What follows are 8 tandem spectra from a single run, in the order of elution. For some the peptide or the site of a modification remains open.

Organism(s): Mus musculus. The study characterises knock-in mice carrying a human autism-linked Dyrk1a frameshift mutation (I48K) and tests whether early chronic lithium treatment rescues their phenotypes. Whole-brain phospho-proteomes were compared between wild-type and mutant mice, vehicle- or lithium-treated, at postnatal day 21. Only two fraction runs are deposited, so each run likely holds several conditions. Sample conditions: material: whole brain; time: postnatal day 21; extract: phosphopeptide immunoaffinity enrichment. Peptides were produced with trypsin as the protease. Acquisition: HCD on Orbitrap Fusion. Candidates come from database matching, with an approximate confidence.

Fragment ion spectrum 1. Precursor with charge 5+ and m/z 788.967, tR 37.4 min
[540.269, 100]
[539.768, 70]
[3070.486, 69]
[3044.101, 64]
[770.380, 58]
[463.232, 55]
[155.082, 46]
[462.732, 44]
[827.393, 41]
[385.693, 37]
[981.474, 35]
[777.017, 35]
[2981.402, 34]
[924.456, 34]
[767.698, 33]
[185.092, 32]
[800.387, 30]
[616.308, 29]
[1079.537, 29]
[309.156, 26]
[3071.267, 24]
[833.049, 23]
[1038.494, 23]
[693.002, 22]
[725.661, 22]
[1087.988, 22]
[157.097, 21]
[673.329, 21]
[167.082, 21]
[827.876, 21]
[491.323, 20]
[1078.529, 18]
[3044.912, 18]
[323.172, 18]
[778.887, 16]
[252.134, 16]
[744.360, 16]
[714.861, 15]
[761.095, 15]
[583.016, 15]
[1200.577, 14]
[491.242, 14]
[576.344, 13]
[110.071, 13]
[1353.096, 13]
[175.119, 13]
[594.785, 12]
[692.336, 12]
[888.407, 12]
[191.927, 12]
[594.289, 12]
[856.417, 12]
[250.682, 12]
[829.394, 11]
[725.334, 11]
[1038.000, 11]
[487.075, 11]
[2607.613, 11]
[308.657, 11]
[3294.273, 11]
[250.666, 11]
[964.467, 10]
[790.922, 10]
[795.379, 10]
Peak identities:
175.119 → y1
616.308 → y6
308.657 → y6²⁺
673.329 → y7
770.380 → y8
385.693 → y8²⁺
924.456 → y10
462.732 → y10²⁺
981.474 → y11
491.242 → y11²⁺
1078.529 → y12
539.768 → y12²⁺
693.002 → y23³⁺
576.344 → b2
1038.000 → b17-H3PO4²⁺
252.134 → internal PGP
309.156 → internal PGPG
323.172 → internal PGPA
463.232 → internal PGPGPG
110.071 → H immonium
1038.494 → b17-H3PO4²⁺ 13C
Suggested sequence: [TMTpro]-RDSDMAS[Phospho]HIQQPGGHGNPGPAPSPSPGPGPGPGASER (very low) / [TMTpro]-RDS[Phospho]DMASHIQQPGGHGNPGPAPSPSPGPGPGPGASER (very low) / [TMTpro]-RDSDMASHIQQPGGHGNPGPAPSPS[Phospho]PGPGPGPGASER (very low) / [TMTpro]-RDSDMASHIQQPGGHGNPGPAPS[Phospho]PSPGPGPGPGASER (very low)
Positional isomers that this scan does not fully resolve.

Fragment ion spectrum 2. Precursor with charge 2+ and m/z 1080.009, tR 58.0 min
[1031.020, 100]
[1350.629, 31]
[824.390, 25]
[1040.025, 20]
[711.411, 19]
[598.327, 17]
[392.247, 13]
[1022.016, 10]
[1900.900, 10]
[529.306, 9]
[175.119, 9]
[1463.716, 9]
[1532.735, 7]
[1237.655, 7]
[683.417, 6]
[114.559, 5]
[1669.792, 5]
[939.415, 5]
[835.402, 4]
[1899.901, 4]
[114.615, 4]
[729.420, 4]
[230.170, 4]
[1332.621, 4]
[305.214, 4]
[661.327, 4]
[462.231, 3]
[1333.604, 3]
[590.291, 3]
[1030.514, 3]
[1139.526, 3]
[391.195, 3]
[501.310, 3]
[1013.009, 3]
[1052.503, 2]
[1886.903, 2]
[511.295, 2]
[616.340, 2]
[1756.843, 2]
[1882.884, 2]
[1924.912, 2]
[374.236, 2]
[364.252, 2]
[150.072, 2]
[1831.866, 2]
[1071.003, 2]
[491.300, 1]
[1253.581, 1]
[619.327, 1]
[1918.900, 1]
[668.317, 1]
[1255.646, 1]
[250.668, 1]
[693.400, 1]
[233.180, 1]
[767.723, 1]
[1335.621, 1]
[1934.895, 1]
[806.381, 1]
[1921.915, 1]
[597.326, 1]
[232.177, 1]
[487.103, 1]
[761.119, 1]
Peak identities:
175.119 → y1
391.195 → y3
462.231 → y4
590.291 → y5
661.327 → y6
824.390 → y7
939.415 → y8
1052.503 → y9
1139.526 → y10
1253.581 → y11
1350.629 → y12
1463.716 → y13
392.247 → b1
529.306 → b2
1335.621 → b9
668.317 → b9²⁺
806.381 → y7-H2O
1332.621 → y12-H2O
1333.604 → y12-NH3
1532.735 → y14-H3PO4
1669.792 → y15-H3PO4
835.402 → y15-H3PO4²⁺
511.295 → b2-H2O
598.327 → b3-H3PO4
711.411 → b4-H3PO4
1237.655 → b9-H3PO4
619.327 → b9-H3PO4²⁺
364.252 → a1
501.310 → a2
1031.020 → parent-H3PO4²⁺
1071.003 → parent-H2O²⁺
305.214 → cleaved tag
Suggested sequence: [TMTpro]-SHS[Phospho]LPNSLDYAQASER (very high)

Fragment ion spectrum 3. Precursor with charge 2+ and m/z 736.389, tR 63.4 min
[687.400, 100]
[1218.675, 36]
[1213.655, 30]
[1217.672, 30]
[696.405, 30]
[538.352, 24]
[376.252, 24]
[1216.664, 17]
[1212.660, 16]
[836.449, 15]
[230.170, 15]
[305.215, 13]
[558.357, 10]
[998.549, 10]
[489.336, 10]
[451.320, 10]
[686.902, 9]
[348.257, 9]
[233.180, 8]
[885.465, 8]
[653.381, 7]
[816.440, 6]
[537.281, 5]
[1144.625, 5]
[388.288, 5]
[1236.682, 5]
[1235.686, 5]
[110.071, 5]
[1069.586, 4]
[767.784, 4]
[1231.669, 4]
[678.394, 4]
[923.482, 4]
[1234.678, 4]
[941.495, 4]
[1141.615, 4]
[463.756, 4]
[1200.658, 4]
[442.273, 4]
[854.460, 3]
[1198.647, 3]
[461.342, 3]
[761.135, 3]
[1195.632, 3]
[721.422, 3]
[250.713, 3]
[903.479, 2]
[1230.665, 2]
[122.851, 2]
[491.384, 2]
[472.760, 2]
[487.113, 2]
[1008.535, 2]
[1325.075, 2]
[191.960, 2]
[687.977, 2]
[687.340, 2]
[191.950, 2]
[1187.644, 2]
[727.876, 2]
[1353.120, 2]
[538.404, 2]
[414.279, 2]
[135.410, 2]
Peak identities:
451.320 → y1
538.352 → y2
653.381 → y3
816.440 → y4
376.252 → b1
489.336 → b2
885.465 → y5-H3PO4
998.549 → y6-H3PO4
558.357 → b3-H3PO4
721.422 → b4-H3PO4
836.449 → b5-H3PO4
923.482 → b6-H3PO4
348.257 → a1
461.342 → a2
687.400 → parent-H3PO4²⁺
727.876 → parent-NH3²⁺
305.215 → cleaved tag
Suggested sequence: [TMTpro]-AIS[Phospho]YDSK[TMTpro] (very high)

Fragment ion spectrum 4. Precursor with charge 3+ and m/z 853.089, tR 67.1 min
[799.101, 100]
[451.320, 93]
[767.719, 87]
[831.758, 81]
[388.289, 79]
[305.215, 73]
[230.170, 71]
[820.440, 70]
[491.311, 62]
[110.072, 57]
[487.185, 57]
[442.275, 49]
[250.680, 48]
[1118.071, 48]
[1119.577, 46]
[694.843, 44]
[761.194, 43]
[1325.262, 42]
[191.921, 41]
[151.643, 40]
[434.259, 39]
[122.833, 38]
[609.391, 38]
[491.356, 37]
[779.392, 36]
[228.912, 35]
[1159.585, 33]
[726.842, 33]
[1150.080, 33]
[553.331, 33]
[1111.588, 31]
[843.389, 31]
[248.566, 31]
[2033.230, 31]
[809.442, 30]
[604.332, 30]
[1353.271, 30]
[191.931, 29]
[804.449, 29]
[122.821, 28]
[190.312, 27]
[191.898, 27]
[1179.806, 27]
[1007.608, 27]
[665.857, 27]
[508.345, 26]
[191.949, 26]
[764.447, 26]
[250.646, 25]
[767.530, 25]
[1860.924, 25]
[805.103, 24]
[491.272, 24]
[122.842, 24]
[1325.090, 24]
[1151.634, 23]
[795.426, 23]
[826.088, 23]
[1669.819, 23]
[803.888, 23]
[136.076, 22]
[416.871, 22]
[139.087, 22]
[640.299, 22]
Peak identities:
451.320 → y1
508.345 → y2
609.391 → y3
1007.608 → y7
665.857 → y9²⁺
434.259 → b1
843.389 → b4
491.311 → y2-NH3
779.392 → b4-CH4SO
726.842 → b10-H3PO4²⁺
553.331 → a2
831.758 → parent-CH4SO³⁺
305.215 → cleaved tag
Suggested sequence: [TMTpro]-EFM[Oxidation]DTPGERS[Phospho]PSTLTGK[TMTpro] (moderate) / [TMTpro]-EFM[Oxidation]DT[Phospho]PGERSPSTLTGK[TMTpro] (very low)
Positional isomers that this scan does not fully resolve.

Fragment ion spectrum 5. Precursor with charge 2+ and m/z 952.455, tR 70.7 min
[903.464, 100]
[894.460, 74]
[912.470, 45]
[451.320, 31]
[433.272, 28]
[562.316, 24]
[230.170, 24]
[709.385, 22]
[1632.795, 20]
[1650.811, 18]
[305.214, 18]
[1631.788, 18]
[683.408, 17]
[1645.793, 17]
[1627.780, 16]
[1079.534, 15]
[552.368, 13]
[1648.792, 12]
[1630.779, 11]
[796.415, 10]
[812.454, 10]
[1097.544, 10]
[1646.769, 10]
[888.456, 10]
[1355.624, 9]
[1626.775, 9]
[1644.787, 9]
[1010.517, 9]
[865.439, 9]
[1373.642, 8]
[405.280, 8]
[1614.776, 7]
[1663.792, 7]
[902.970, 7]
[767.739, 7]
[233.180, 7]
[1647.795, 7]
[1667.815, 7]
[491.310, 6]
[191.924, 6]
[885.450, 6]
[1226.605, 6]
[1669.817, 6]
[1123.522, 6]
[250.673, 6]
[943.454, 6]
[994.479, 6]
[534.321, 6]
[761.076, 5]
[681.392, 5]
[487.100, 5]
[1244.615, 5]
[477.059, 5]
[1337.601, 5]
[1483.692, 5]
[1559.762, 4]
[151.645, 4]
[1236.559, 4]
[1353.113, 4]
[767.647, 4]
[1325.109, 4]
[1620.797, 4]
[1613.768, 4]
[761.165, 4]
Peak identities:
451.320 → y1
552.368 → y2
683.408 → y3
812.454 → y4
433.272 → b1
562.316 → b2
709.385 → b3
796.415 → b4
1010.517 → y6-H3PO4
1097.544 → y7-H3PO4
1244.615 → y8-H3PO4
865.439 → b5-H3PO4
994.479 → b6-H3PO4
1123.522 → b7-H3PO4
405.280 → a1
534.321 → a2
681.392 → a3
903.464 → parent-H3PO4²⁺
943.454 → parent-H2O²⁺
305.214 → cleaved tag
Suggested sequence: [TMTpro]-QEFSS[Phospho]EEMTK[TMTpro] (very high)

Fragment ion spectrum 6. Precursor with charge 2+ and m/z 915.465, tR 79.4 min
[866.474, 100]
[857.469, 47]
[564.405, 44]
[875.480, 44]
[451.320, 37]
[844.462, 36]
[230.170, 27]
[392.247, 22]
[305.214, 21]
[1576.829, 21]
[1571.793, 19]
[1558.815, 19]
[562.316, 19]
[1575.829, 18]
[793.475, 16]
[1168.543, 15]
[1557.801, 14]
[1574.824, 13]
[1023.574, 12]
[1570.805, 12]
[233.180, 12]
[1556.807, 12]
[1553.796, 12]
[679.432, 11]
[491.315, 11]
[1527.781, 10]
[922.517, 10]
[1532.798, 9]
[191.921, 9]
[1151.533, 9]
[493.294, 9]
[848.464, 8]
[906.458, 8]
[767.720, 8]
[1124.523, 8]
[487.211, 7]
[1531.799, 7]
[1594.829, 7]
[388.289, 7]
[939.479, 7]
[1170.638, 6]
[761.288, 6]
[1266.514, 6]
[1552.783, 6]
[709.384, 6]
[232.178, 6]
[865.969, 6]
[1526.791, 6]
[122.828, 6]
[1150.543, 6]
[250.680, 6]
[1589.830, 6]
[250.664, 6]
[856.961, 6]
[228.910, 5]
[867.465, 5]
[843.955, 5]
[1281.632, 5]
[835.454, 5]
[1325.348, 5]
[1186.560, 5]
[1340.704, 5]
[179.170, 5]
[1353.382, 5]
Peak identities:
451.320 → y1
564.405 → y2
679.432 → y3
793.475 → y4
922.517 → y5
1023.574 → y6
1170.638 → y7
392.247 → b1
493.294 → b2
1266.514 → b8
1340.704 → y9-H3PO4
562.316 → b3-H3PO4
709.384 → b4-H3PO4
939.479 → b6-H3PO4
1168.543 → b8-H3PO4
1281.632 → b9-H3PO4
866.474 → parent-H3PO4²⁺
906.458 → parent-H2O²⁺
305.214 → cleaved tag
Suggested sequence: [TMTpro]-STS[Phospho]FTENDLK[TMTpro] (very high)

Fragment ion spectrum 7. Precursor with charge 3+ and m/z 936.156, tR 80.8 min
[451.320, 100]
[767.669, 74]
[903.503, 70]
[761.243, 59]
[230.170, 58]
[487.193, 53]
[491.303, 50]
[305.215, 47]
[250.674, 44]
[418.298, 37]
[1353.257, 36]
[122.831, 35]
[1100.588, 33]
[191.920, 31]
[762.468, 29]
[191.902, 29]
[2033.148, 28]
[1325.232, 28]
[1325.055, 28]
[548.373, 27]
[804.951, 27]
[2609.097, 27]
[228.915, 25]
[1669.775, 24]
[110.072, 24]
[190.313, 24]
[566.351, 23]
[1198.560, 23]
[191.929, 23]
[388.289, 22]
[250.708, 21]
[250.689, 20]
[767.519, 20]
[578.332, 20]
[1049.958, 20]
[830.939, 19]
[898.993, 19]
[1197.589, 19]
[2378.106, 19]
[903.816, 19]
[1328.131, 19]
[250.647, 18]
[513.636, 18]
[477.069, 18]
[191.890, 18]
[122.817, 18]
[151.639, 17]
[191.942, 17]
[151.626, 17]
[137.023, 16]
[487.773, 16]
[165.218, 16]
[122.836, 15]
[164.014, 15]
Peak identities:
451.320 → y1
566.351 → y2
762.468 → y4
1198.560 → y8
418.298 → b1
578.332 → b2
804.951 → b9²⁺
1100.588 → y8-H3PO4
903.503 → parent-H3PO4³⁺
305.215 → cleaved tag
Suggested sequence: [TMTpro]-LC[Carbamidomethyl]PADDSIK[TMTpro]PGDS[Phospho]PVDK[TMTpro] (high)

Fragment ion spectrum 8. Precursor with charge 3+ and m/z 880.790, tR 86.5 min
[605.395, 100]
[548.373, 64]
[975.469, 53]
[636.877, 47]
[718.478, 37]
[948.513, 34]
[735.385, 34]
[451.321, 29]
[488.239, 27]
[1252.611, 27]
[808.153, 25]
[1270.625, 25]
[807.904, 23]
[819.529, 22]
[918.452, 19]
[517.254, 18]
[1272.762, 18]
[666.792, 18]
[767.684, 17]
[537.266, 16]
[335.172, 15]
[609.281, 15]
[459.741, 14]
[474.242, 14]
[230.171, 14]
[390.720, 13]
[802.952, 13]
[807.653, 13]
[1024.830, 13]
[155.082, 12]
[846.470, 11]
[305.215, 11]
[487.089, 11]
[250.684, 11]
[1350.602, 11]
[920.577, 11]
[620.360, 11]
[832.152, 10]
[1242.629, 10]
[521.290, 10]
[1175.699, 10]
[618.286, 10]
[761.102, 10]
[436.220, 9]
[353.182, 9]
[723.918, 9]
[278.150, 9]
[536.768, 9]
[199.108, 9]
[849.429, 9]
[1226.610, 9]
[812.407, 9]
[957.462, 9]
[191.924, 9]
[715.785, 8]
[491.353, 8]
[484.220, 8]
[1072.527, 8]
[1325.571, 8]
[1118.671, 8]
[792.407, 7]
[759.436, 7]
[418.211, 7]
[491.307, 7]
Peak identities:
451.321 → y1
548.373 → y2
605.395 → y3
718.478 → y4
819.529 → y5
920.577 → y6
1118.671 → y8
1175.699 → y9
1272.762 → y10
636.877 → y10²⁺
521.290 → b2
620.360 → b3
735.385 → b4
792.407 → b5
849.429 → b6
918.452 → b7-H3PO4
975.469 → b8-H3PO4
1072.527 → b9-H3PO4
1270.625 → b11-H3PO4
1350.602 → b11-H2O
155.082 → internal GP
199.108 → internal PT
353.182 → internal GPPT
305.215 → cleaved tag
Suggested sequence: [TMTpro]-SEVDGGS[Phospho]GPPTPGPTTTLGPK[TMTpro] (very high)